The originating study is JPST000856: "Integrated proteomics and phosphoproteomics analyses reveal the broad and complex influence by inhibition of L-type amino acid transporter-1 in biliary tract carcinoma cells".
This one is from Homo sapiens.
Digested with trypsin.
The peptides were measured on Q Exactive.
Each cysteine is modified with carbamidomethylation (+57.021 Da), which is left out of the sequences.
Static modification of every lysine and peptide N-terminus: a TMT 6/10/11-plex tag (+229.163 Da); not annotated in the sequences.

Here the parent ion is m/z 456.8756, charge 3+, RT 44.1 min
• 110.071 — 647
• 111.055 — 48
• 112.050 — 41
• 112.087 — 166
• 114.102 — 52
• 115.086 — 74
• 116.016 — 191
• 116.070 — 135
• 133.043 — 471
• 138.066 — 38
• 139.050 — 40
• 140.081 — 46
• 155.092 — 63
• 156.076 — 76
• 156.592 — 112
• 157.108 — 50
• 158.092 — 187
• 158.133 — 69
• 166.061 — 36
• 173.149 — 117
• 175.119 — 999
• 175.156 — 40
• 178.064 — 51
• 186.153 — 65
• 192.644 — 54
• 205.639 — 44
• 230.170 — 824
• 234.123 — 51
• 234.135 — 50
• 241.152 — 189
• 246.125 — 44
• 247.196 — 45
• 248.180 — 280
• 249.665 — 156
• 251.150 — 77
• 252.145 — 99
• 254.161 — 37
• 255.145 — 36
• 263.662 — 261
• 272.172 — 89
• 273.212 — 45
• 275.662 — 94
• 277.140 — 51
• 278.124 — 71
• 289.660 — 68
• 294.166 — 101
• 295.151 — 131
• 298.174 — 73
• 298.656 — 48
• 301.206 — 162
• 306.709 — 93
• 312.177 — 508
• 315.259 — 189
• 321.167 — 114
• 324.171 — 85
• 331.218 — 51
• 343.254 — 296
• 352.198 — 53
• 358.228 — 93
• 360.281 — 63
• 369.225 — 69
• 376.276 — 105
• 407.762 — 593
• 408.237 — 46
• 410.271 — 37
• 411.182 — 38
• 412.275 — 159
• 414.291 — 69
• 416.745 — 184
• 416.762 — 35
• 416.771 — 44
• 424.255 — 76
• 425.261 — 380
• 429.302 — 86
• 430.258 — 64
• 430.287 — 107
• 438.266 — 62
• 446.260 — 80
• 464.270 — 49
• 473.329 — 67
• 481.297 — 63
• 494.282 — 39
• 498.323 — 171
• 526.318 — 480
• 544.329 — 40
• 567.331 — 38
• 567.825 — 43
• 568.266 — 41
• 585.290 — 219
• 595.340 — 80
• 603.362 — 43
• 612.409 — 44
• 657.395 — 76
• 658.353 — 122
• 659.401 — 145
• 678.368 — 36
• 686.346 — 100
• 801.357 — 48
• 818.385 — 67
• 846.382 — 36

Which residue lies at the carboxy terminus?
The residue is arginine (R).

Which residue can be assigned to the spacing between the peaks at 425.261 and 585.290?
The match is cysteine (C) with carbamidomethylation: gap 160.029, residue mass 160.031.

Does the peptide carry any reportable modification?
Yes, the peptide is modified: phosphorylation on S2.

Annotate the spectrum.
110.071 (Imm-H); 112.087 (Imm-R-NH3); 133.043 (Imm-C(cam)); 156.592 (y2 2+); 157.108 (y1-H2O); 158.092 (y1-NH3); 175.119 (y1); 230.170 (cleaved tag); 294.166 (y2-H2O); 295.151 (y2-NH3); 312.177 (y2); 315.259 (a1); 343.254 (b1); 408.237 (y3-NH3); 411.182 (int CIH); 412.275 (b2-H3PO4); 425.261 (y3); 526.318 (b3-H3PO4); 568.266 (y4-NH3); 585.290 (y4); 686.346 (b4-H3PO4); 846.382 (b5-H3PO4)

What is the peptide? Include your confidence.
IS[Phospho]NCCIHR 99%